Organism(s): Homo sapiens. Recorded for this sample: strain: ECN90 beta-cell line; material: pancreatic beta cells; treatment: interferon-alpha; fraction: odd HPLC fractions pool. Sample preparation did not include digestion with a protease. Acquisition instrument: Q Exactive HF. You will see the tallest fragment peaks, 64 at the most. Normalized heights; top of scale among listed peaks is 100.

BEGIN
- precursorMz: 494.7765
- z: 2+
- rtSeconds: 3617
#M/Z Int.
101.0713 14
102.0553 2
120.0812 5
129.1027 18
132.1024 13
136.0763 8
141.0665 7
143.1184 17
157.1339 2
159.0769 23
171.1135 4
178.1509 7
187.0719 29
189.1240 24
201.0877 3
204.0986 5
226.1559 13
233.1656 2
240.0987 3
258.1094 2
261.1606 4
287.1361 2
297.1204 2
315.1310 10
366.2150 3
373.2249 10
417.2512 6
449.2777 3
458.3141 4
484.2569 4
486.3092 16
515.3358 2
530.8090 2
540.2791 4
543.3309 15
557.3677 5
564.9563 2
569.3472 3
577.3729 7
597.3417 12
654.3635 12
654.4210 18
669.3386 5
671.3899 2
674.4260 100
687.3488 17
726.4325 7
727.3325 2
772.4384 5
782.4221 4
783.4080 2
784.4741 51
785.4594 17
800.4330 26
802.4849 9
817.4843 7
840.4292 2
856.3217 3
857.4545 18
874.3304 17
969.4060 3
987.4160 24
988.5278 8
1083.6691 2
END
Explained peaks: {"132.1024": "y(1)+", "189.1240": "y(2)+", "449.2777": "y(4)+", "577.3729": "y(5)+", "674.4260": "y(6)+", "802.4849": "y(7)+", "187.0719": "b(2)+", "315.1310": "b(3)+", "540.2791": "b(5)+", "687.3488": "b(6)+", "800.4330": "b(7)+", "857.4545": "b(8)+", "171.1135": "y(2)-H2O+", "785.4594": "y(7)-NH3+", "297.1204": "b(3)-H2O+", "669.3386": "b(6)-H2O+", "782.4221": "b(7)-H2O+", "783.4080": "b(7)-NH3+", "840.4292": "b(8)-NH3+", "159.0769": "a(2)+", "287.1361": "a(3)+", "772.4384": "a(7)+", "226.1559": "internal PK", "233.1656": "internal FL-CO", "240.0987": "internal EQ-H2O", "258.1094": "internal EQ", "261.1606": "internal FL", "373.2249": "internal PKF", "486.3092": "internal PKFL", "543.3309": "internal PKFLG", "101.0713": "imm(Q)", "102.0553": "imm(E)", "120.0812": "imm(F)"}
Best hit: GEQPKFLGI, 0.99
Theoretical neutral mass: 987.5389 Da | Intensity explained: 61% | Bond coverage: 7 of 8 | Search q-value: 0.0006 | Measured neutral mass: 987.538 Da